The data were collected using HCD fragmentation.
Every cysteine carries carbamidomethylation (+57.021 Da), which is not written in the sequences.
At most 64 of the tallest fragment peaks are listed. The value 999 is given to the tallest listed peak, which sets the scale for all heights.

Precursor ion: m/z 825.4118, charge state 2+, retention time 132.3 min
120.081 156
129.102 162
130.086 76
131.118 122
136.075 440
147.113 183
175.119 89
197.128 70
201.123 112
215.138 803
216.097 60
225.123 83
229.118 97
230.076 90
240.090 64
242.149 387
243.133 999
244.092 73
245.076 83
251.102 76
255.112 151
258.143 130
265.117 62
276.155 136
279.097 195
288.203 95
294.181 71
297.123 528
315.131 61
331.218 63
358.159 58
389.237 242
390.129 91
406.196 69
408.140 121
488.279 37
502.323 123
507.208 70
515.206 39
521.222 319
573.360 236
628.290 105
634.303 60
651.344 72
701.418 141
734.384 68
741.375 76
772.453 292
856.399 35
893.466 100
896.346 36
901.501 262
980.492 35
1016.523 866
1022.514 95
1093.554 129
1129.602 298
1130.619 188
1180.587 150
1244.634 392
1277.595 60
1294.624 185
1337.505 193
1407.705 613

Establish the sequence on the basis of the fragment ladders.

The precursor appears at m/z 825.4118 with charge 2+; its neutral mass is 1648.809 Da.

The y-ion series, read from the C-terminus, with a start of 19.018 (water plus a proton):
y1 147.113: +128.095 = K
y2 276.155: +129.042 = E
y3 389.237: +113.082 = L/I
y4 502.323: +113.086 = L/I
y5 573.360: +71.037 = A
y6 701.418: +128.058 = Q
y7 772.453: +71.035 = A
y8 901.501: +129.048 = E
y9 1016.523: +115.022 = D
y10 1129.602: +113.079 = L/I
y11 1244.634: +115.032 = D
y12 1407.705: +163.071 = Y
Step from the last y ion to MH+: 242.11 = possibly E + L/I, or N + Q

The b series is read from the N-terminus and starts from a proton (1.007):
b2 243.133: +242.126 = possibly E + L/I, or K + N
b3 406.196: +163.063 = Y
b4 521.222: +115.026 = D
b5 634.303: +113.081 = L/I

Combined: <242.126>YDLDEAQALLEK. These steps give only the mass of each gap. Any L could be I.

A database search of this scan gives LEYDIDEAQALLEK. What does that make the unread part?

242.126: LE, 242.127 by calculation
Calculated mass 1648.820 Da; observed 1648.809 Da.

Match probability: 0.90
Identified fragments: y1 = 147.113; y2 = 276.155; y3 = 389.237; y4 = 502.323; y5 = 573.360; y6 = 701.418; y7 = 772.453; y8 = 901.501; y9 = 1016.523; y10 = 1129.602; y11 = 1244.634; y12 = 1407.705; b2 = 243.133; b3 = 406.196; b4 = 521.222; b5 = 634.303; y1-H2O = 129.102; y1-NH3 = 130.086; y2-H2O = 258.143; b2-H2O = 225.123; a2 = 215.138; int. DI-CO = 201.123; int. DI = 229.118; int. DE = 245.076; int. YD-CO = 251.102; int. YD = 279.097; int. IDE = 358.159; int. EYD-H2O = 390.129; int. EYD = 408.140; int. YDID = 507.208; Imm-Y = 136.075